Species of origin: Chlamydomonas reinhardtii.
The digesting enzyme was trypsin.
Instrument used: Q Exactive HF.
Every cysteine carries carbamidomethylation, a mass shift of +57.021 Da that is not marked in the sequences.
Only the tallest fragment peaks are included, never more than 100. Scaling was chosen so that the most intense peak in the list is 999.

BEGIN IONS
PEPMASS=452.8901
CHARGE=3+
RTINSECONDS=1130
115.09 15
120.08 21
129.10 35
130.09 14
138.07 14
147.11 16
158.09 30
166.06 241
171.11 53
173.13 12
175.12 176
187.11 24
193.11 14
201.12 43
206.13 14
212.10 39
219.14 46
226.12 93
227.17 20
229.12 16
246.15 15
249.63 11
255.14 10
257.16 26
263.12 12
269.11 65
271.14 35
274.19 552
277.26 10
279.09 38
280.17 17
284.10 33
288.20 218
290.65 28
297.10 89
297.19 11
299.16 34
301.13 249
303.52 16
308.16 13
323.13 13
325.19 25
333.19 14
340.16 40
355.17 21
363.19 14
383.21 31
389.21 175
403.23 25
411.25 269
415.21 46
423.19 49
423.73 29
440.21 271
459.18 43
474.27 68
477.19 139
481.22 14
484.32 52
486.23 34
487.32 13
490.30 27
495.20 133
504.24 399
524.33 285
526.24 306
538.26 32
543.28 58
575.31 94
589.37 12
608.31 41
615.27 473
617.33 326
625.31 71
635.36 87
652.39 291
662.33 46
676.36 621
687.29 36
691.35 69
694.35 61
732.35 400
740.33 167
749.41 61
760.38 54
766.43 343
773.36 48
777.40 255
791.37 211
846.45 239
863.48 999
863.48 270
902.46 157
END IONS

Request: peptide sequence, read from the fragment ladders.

Taking the precursor at m/z 452.8901 with its charge of 3+, we get a neutral mass of 1355.648 Da.

y ladder, read from the C-terminal end, beginning with water plus a proton (19.018):
y1 175.12: +156.10 = R
y2 274.19: +99.07 = V
y3 389.21: +115.02 = D
y4 504.24: +115.03 = D
y5 617.33: +113.09 = L/I
y6 732.35: +115.02 = D
What is left from the last y ion to MH+: 624.31 = a gap of unknown composition

b ladder, starting at 1.007 for a proton, read from the N-terminus:
b2 301.13: +300.12 = a gap consistent with H + Y, or N + W
b4 526.24: +225.11 = a gap consistent with P + Q
b5 625.31: +99.07 = V
b6 740.33: +115.02 = D

Sequence with mass gaps: (300.12 Da)(225.11 Da)VDLDDVR. Mass does not tell L from I, so L stands for either.

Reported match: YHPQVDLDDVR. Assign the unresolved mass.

300.12 Da is YH, whose residues add up to 300.122.
225.11 Da is PQ, whose residues add up to 225.111.
Calculated mass 1355.647 Da; observed 1355.648 Da.

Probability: 0.99
Assigned peaks: 158.09 y1-NH3, 175.12 y1, 257.16 y2-NH3, 274.19 y2, 301.13 b2, 325.19 internal PQV, 389.21 y3, 440.21 internal PQVD, 486.23 y4-H2O, 504.24 y4, 526.24 b4, 617.33 y5, 625.31 b5, 732.35 y6, 740.33 b6